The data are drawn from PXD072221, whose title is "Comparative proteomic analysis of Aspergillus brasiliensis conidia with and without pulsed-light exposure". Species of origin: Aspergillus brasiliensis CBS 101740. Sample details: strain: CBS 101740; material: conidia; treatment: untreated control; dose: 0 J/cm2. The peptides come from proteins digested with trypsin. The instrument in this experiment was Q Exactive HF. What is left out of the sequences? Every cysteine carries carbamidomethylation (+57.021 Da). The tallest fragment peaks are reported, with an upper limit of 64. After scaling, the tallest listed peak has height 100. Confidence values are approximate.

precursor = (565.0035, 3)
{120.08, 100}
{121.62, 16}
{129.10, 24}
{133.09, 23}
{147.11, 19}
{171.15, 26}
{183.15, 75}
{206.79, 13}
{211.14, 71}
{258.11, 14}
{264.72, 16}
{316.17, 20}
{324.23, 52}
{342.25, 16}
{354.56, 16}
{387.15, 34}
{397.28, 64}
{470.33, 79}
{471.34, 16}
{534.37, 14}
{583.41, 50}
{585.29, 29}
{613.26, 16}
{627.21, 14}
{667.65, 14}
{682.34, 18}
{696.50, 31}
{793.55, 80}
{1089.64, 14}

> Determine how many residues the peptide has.
A total of 15 residues.

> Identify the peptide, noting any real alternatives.
VVQEEPFAPILPLLK
Estimated confidence: near certain
Alternatives: nothing close

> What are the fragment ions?
120.08,imm. F
129.10,y1-18
147.11,y1
171.15,a2
183.15,PI-28 internal
211.14,PI internal
258.11,QE internal
316.17,PFA internal
324.23,PIL internal
387.15,QEE internal
397.28,y7^2
470.33,y4
583.41,y5
585.29,b5
682.34,b6
696.50,y6
793.55,y7